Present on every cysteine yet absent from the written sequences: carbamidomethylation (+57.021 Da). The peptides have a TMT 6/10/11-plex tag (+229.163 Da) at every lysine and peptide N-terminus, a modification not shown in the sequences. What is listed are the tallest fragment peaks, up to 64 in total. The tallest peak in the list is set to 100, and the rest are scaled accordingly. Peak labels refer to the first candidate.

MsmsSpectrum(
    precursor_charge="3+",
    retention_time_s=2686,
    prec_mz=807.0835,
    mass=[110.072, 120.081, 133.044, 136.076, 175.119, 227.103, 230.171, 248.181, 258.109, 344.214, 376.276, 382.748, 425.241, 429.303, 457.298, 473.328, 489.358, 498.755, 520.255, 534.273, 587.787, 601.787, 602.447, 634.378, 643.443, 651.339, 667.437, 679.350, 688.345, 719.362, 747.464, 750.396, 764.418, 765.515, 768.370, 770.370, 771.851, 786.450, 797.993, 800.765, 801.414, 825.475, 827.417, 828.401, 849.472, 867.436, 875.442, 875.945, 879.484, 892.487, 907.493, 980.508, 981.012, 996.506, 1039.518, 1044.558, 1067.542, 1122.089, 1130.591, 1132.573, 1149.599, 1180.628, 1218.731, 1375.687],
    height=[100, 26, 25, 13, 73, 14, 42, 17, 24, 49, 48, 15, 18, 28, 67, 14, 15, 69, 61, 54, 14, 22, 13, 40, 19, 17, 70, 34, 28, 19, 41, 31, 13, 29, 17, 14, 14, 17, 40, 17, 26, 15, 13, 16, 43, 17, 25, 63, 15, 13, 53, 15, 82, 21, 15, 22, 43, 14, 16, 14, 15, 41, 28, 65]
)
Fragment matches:
| m/z | ion |
|---|---|
| 175.119 | y1 +R |
| 651.339 | y5 |
| 764.418 | y6 +L |
| 892.487 | y7 +Q |
| 1149.599 | y9 +EQ |
| 1375.687 | y11 +PE |
| 688.345 | y11²⁺ |
| 634.378 | b4 |
| 747.464 | b5 +I |
| 907.493 | b6 +C |
| 1044.558 | b7 +H |
| 828.401 | b12²⁺ |
| 1132.573 | y9-NH3 |
| 679.350 | y11-H2O²⁺ |
| 875.945 | b13-H2O²⁺ |
| 801.414 | precursor-NH3³⁺ |
| 110.072 | imm(H) |
| 120.081 | imm(F) |
| 133.044 | imm(C(cam)) |
| 136.076 | imm(Y) |
| 230.171 | cleaved tag |
Match: GYLAICHPEEQQLSFIER, firm, 99%
Calculated mass: 2418.2205 Da
Mass error: +3.4 ppm
Bonds covered: 9 of 17
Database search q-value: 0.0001
Residues the ladder does not order: G1-A4, P8-E9, E10-Q11, S14-E17

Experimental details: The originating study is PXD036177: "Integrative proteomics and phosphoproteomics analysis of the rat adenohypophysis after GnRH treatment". The biological source of the sample is Rattus norvegicus. Sample conditions: material: adenohypophysis; multiplexed conditions: negative control and GnRH (gonadorelin) treated. Digestion: trypsin. MS instrument: Q Exactive HF | fragmentation: HCD.